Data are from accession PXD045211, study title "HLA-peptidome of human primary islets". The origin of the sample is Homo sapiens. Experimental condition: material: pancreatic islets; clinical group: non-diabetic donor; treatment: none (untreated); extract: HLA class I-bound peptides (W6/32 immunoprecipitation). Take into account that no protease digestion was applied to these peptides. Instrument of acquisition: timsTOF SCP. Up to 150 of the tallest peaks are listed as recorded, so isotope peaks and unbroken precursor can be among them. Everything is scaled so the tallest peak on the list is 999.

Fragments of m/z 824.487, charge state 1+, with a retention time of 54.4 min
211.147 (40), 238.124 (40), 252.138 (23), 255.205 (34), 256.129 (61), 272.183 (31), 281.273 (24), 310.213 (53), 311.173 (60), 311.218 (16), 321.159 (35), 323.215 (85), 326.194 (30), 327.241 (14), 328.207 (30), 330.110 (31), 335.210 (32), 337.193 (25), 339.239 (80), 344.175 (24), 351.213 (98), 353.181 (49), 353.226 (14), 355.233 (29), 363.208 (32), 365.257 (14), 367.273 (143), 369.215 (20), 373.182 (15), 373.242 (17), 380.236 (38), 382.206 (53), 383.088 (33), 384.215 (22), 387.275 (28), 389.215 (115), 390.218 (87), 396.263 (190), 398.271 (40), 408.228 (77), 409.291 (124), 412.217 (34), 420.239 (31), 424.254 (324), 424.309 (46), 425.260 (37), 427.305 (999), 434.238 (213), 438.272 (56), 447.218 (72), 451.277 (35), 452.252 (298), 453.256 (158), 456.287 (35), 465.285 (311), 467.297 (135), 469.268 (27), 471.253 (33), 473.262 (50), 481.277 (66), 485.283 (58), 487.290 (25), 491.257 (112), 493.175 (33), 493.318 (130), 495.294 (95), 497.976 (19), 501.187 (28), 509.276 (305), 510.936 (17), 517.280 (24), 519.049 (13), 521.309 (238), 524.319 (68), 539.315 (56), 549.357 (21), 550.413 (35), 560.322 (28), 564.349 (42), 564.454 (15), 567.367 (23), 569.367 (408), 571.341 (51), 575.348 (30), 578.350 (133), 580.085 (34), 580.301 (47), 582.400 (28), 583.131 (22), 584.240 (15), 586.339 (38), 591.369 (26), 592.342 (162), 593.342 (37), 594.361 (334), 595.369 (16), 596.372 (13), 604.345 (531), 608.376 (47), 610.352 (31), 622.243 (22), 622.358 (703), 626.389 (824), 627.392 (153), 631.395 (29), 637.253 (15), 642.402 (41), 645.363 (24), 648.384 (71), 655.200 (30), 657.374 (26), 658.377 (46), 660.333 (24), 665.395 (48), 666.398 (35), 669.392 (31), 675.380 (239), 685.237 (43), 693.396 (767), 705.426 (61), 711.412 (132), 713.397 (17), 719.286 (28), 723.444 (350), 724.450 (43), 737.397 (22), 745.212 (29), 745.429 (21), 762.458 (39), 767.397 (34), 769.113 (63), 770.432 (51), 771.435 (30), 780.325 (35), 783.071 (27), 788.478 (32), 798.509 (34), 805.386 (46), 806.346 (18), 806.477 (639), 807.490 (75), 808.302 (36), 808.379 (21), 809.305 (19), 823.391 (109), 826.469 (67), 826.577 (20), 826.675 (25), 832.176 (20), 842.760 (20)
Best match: TPGPVGLAL 99%
Theoretical neutral mass: 823.4804 Da | Matched intensity: 52% | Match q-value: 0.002 | Source protein: E3 ubiquitin-protein ligase ZNF598 (ZNF598, Q86UK7) | Position in protein: 461-469 | Observed mass: 823.480 Da
Annotated peaks:
| m/z | ion |
|---|---|
| 252.14 | PGP internal |
| 256.13 | b3+ |
| 311.17 | GPVG internal |
| 353.18 | b4+ |
| 355.23 | y4-H2O+ |
| 373.24 | y4+ |
| 408.23 | PGPVG internal |
| 424.25 | a5+ |
| 425.26 | a5+ isotope |
| 434.24 | b5-H2O+ |
| 438.27 | PVGLA internal |
| 452.25 | b5+ |
| 453.26 | b5+ isotope |
| 481.28 | a6+ |
| 509.28 | b6+ |
| 521.31 | PGPVGL internal |
| 569.37 | y6+ |
| 594.36 | a7+ |
| 595.37 | a7+ isotope |
| 604.35 | b7-H2O+ |
| 622.36 | b7+ |
| 626.39 | y7+ |
| 627.39 | y7+ isotope |
| 665.40 | a8+ |
| 666.40 | a8+ isotope |
| 675.38 | b8-H2O+ |
| 693.40 | b8+ |
| 723.44 | y8+ |
| 724.45 | y8+ isotope |
| 806.48 | precursor-H2O+ |
| 807.49 | precursor-H2O+ isotope |